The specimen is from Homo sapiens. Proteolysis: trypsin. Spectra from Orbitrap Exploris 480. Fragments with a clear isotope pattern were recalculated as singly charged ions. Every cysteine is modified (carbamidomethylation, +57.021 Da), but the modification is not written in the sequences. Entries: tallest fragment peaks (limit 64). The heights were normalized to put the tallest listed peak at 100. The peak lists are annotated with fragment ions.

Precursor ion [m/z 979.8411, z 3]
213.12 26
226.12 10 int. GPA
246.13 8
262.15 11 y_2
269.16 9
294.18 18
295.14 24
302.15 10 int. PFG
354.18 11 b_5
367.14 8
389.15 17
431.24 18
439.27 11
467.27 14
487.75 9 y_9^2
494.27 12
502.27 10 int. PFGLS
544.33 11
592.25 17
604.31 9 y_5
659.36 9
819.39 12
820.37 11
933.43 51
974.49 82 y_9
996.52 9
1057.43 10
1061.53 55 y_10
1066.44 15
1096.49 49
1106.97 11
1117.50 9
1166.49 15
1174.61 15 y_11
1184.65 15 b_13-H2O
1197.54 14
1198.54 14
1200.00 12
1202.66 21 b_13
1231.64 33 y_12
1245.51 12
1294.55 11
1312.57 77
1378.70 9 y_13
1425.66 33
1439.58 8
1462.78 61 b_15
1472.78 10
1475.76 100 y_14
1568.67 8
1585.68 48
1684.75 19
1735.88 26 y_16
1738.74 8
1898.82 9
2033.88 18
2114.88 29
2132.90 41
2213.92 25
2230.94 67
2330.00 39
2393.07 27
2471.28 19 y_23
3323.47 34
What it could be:
* AGGPAIPSHLLSTPYPFGLSPSSVVQDSR (fairly confident)
Mass error: -0.6 ppm; Cleavages seen: 11 of 28; Residues whose order the peaks leave open: A1-A5, P7-T13, P14-Y15, P21-V24, V25-D27, S28-R29